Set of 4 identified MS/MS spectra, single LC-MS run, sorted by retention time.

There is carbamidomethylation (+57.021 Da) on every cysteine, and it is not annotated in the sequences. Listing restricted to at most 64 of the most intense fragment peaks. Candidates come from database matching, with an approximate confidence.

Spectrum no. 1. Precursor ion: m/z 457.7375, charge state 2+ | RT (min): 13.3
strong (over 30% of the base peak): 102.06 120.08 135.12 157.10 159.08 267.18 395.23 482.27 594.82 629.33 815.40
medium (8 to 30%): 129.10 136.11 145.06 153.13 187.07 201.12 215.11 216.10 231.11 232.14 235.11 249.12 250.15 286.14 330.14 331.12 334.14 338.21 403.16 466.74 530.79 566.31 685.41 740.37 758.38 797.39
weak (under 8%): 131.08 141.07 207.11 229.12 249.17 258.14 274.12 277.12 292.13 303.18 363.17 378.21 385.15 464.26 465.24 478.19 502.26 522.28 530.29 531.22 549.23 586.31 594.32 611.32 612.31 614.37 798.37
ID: VGEFSGANK[Label:13C(6)]
How sure: 0.99
Bonds covered: 8 of 8 | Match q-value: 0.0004 | Protein: Thioredoxin (Txn, P10639) | Species: Mus musculus | Precursor neutral mass: 913.460 Da
Explained peaks: y1 at 153.13 | y2 at 267.18 | y3 at 338.21 | y4 at 395.23 | y5 at 482.27 | y6 at 629.33 | y7 at 758.38 | y8 at 815.40 | b2 at 157.10 | b3 at 286.14 | y1-H2O at 135.12 | y1-NH3 at 136.11 | y2-H2O at 249.17 | y2-NH3 at 250.15 | y4-NH3 at 378.21 | y5-H2O at 464.26 | y5-NH3 at 465.24 | y6-H2O at 611.32 | y6-NH3 at 612.31 | y7-H2O at 740.37 | y8-H2O at 797.39 | y8-NH3 at 798.37 | a2 at 129.10 | a3 at 258.14 | int SG at 145.06 | int GE-CO at 159.08 | int GE at 187.07 | int FS-CO at 207.11 | int SGA at 216.10 | int FS at 235.11 | int EF-CO at 249.12 | int FSG-H2O at 274.12 | int EF at 277.12 | int FSG at 292.13 | int SGAN at 330.14 | int GEF at 334.14 | int FSGA at 363.17 | E immonium at 102.06 | F immonium at 120.08

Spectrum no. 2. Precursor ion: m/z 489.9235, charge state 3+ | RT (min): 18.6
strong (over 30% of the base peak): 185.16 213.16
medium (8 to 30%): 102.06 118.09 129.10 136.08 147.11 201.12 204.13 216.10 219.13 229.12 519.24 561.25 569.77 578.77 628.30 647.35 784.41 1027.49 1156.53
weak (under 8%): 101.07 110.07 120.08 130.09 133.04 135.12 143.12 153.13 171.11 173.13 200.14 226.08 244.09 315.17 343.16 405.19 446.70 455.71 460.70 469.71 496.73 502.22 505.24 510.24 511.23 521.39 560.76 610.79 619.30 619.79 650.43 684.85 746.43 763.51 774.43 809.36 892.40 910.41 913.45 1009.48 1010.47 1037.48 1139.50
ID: VLVENEHRGSQTV
How sure: 0.99
Bonds covered: 9 of 12 | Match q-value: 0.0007 | Protein: Mucin-2 (Fcgbp, E9Q9C6) | Species: Mus musculus | Precursor neutral mass: 1466.749 Da
Explained peaks: y1 at 118.09 | y2 at 219.13 | y6 at 647.35 | y7 at 784.41 | y8 at 913.45 | y9 at 1027.49 | y10 at 1156.53 | y10 2+ at 578.77 | y11 2+ at 628.30 | y12 2+ at 684.85 | b2 at 213.16 | y2-H2O at 201.12 | y9-H2O at 1009.48 | y9-NH3 at 1010.47 | y9-H2O 2+ at 505.24 | y10-NH3 at 1139.50 | y10-H2O 2+ at 569.77 | y11-H2O 2+ at 619.30 | y11-NH3 2+ at 619.79 | a2 at 185.16 | int SQ at 216.10 | int EN-H2O at 226.08 | int VE at 229.12 | int EN at 244.09 | int VEN at 343.16 | Q immonium at 101.07 | E immonium at 102.06 | H immonium at 110.07

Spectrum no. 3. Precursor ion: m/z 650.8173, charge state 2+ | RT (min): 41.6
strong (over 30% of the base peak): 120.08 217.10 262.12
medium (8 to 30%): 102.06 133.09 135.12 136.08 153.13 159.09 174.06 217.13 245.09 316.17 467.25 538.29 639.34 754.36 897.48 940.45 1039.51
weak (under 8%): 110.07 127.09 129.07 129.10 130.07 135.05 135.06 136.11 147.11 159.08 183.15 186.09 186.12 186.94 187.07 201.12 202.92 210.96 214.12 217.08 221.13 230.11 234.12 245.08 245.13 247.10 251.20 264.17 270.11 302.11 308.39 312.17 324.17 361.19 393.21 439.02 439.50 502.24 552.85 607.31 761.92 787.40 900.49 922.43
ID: FNVWDTAGQEK[Label:13C(6)]
How sure: 0.99
Bonds covered: 7 of 10 | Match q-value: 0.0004 | Precursor neutral mass: 1299.620 Da
Explained peaks: y1 at 153.13 | y4 at 467.25 | y5 at 538.29 | y6 at 639.34 | y7 at 754.36 | y8 at 940.45 | y9 at 1039.51 | b2 at 262.12 | b3 at 361.19 | y1-H2O at 135.12 | y1-NH3 at 136.11 | y2-H2O at 264.17 | y3-NH3 at 393.21 | y8-H2O at 922.43 | b2-NH3 at 245.09 | a2 at 234.12 | int AG at 129.07 | int GQ at 186.09 | int NV-CO at 186.12 | int NV at 214.12 | int DT at 217.08 | int TAG at 230.11 | int WD at 302.11 | E immonium at 102.06 | F immonium at 120.08 | W immonium at 159.09

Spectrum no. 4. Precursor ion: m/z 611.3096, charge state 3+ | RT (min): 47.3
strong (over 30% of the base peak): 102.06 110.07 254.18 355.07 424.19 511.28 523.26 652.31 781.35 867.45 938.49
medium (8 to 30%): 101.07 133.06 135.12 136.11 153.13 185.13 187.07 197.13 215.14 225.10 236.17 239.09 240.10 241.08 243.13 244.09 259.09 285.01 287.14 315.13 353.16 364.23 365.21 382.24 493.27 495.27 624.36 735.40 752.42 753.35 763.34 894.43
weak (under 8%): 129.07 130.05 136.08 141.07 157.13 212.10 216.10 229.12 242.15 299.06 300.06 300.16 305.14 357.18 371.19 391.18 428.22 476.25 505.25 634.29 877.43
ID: HSQAVEELADQLEQTK[Label:13C(6)]
How sure: 0.99
Bonds covered: 14 of 15 | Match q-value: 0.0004 | Protein: Myosin-9 (Myh9, Q8VDD5) | Species: Mus musculus | Precursor neutral mass: 1830.907 Da
Explained peaks: y1 at 153.13 | y2 at 254.18 | y3 at 382.24 | y4 at 511.28 | y5 at 624.36 | y6 at 752.42 | y7 at 867.45 | y8 at 938.49 | b2 at 225.10 | b3 at 353.16 | b4 at 424.19 | b5 at 523.26 | b6 at 652.31 | b7 at 781.35 | b7 2+ at 391.18 | b8 at 894.43 | y1-H2O at 135.12 | y1-NH3 at 136.11 | y2-H2O at 236.17 | y3-H2O at 364.23 | y3-NH3 at 365.21 | y4-H2O at 493.27 | y6-NH3 at 735.40 | b5-H2O at 505.25 | b6-H2O at 634.29 | b7-H2O at 763.34 | a5 at 495.27 | a7 at 753.35 | int LA-CO at 157.13 | int LA at 185.13 | int AD at 187.07 | int EL-CO at 215.14 | int SQ at 216.10 | int VE at 229.12 | int EE-H2O at 241.08 | int QL at 242.15 | int EL at 243.13 | int DQ at 244.09 | int EE at 259.09 | int SQA at 287.14 | int AVE at 300.16 | int ADQ at 315.13 | int DQL at 357.18 | int QLE at 371.19 | int QAVE at 428.22 | Q immonium at 101.07 | E immonium at 102.06 | H immonium at 110.07

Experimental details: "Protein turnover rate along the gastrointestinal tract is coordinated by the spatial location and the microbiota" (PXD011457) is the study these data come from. This one is from Mus musculus. Conditions of this sample: treatment: germ-free. Protease used: trypsin. Fragmentation mode: HCD.